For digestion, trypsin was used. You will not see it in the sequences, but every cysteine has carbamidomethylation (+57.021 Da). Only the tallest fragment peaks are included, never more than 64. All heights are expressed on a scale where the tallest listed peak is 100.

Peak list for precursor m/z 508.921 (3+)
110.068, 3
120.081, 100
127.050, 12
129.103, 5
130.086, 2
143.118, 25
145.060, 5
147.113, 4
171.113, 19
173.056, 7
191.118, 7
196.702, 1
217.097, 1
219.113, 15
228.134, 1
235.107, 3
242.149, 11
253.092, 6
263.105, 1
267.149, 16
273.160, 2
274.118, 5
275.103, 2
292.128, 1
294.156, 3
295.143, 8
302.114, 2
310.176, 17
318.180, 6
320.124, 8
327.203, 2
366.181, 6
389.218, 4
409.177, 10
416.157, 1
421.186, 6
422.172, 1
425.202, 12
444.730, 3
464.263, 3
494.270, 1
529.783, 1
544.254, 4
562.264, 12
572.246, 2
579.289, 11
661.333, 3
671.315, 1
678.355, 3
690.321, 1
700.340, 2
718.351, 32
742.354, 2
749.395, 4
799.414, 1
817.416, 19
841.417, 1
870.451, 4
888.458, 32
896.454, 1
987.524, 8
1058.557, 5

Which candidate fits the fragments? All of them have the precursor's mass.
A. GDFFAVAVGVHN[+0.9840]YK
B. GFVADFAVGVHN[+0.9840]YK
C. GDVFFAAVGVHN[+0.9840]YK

A: GDFFAVAVGVHN[+0.9840]YK.

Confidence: confident, 99%
Marked peaks: imm(F) 120.081, y8 888.458, y6 718.351, internal AV-CO 143.118, y7 817.416, internal AV 171.113, y2 310.176, internal FF-CO 267.149, internal FA 219.113, y4 562.264, y3 425.202, internal AVA 242.149, b3 320.124, internal FF 295.143, y9 987.524, internal FA-CO 191.118, b2 173.056, internal FAV 318.180, internal FFA 366.181, internal HN[+0.9840] 253.092, y1-H2O 129.103, a2 145.060, y10 1058.557, y4-H2O 544.254, y1 147.113, internal FAVA 389.218, internal DF-CO 235.107, y5 661.333, y8++ 444.730, internal GVH 294.156, y1-NH3 130.086, internal VAVG 327.203, b3-H2O 302.114, y9++ 494.270, internal HN[+0.9840]Y 416.157, a3 292.128, internal DF 263.105, y10++ 529.783, b7-H2O 690.321, internal AVG 228.134